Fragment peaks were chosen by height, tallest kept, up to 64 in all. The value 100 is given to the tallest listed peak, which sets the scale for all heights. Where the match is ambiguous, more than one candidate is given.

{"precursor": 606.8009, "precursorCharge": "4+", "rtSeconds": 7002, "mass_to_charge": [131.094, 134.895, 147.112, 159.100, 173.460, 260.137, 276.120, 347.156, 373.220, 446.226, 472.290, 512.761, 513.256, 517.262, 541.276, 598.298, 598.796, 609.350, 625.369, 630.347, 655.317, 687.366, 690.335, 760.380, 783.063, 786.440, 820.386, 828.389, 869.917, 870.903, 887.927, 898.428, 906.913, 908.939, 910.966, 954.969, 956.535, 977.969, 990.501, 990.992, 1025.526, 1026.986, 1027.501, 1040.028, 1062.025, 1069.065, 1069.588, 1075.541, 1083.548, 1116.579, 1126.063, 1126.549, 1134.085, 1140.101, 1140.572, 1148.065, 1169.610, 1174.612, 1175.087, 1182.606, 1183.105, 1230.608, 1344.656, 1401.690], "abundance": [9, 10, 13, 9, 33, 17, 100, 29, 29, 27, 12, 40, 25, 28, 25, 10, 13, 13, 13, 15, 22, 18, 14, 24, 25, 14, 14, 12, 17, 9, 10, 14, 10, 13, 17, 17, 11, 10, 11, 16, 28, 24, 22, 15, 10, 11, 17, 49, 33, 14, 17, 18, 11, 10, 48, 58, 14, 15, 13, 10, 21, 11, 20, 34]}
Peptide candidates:
#1 EEAVALGVGLC[Carbamidomethyl]NNGFMHHVLEK - 99%
Modifications: carbamidomethylation on C11 | Elemental formula: C105H166N30O32S2 | Calculated monoisotopic mass: 2423.1726 Da | Mass error: +0.8 ppm | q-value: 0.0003 | Protein match: Phosphatidylinositol 3,4,5-trisphosphate-dependent Rac exchanger 1 protein (Prex1, Q69ZK0) | Species: Mus musculus | Observed mass: 2423.174 Da | Stretches of unproven order: G9-L10, F15-H17
Fragment ions:
m/z 131.094: z1
m/z 147.112: y1
m/z 260.137: z2
m/z 276.120: c2
m/z 347.156: c3
m/z 373.220: z3
m/z 446.226: c4
m/z 472.290: z4
m/z 512.761: z8²⁺
m/z 517.262: c5
m/z 541.276: z9²⁺
m/z 598.298: z10²⁺
m/z 598.796: z10²⁺+i
m/z 609.350: z5
m/z 625.369: y5
m/z 630.347: c6
m/z 655.317: z11²⁺
m/z 687.366: c7
m/z 760.380: z21³⁺
m/z 786.440: c8
m/z 820.386: z14²⁺
m/z 869.917: z15²⁺
m/z 898.428: z16²⁺
m/z 908.939: c17²⁺
m/z 954.969: z17²⁺
m/z 956.535: c10
m/z 990.501: z18²⁺
m/z 1025.526: z8+H
m/z 1026.986: c19²⁺
m/z 1040.028: z19²⁺
m/z 1075.541: z20²⁺
m/z 1083.548: c20²⁺
m/z 1116.579: c11
m/z 1148.065: c21²⁺
m/z 1230.608: c12
m/z 1344.656: c13
m/z 1401.690: c14

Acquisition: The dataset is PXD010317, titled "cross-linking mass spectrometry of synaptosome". The biological material was derived from Mus musculus. Sample details: run type: fraction series; strain: C57BL/6; material: cerebellum; extract: synaptosome fraction; treatment: DSSO cross-linking; fraction: SCX fraction 18. Proteolysis: trypsin. Which instrument and fragmentation? LTQ Orbitrap Elite and ETD.